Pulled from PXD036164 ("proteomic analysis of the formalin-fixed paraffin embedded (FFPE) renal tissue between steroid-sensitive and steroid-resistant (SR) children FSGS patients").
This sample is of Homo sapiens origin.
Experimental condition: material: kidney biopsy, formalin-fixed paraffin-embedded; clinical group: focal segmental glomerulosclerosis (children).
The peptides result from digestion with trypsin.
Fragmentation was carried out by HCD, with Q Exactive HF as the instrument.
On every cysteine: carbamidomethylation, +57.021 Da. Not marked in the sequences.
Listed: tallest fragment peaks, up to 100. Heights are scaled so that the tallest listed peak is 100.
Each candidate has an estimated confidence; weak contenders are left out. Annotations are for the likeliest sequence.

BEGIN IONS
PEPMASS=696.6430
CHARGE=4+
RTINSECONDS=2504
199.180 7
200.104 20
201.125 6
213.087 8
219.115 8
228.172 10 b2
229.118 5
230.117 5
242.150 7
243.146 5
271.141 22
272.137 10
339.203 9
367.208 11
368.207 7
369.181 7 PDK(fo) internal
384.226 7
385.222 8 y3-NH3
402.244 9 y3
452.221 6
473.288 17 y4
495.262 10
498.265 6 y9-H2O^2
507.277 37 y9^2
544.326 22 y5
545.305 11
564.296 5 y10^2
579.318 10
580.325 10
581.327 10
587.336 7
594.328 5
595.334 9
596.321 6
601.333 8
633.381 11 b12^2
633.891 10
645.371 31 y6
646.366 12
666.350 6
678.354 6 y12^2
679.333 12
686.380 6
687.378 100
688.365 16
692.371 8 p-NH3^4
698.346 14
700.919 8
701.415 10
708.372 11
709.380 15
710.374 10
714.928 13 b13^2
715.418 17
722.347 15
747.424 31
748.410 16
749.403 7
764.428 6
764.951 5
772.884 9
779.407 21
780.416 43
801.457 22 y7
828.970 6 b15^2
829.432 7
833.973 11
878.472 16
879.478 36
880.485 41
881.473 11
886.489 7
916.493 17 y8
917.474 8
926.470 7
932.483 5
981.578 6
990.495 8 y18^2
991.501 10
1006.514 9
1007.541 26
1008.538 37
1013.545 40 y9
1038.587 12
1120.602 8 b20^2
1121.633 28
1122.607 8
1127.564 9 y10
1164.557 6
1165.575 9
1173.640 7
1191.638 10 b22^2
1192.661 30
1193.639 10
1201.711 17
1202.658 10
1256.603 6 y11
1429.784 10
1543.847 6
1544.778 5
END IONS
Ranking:
#1 VKPIRPIGIFSGYVENPDK(fo)TAANIR 90%
PTMs: formylation on K19
Elemental formula: C126H203N35O36
Error: +10.7 ppm
Protein match: Acyl-coenzyme A synthetase ACSM2B, mitochondrial (ACSM2B, Q68CK6)
Taxon: Homo sapiens
Measured neutral mass: 2782.543 Da
Residues whose order the peaks leave open: V1-K2, P3-I7, G8-G12, N23-R25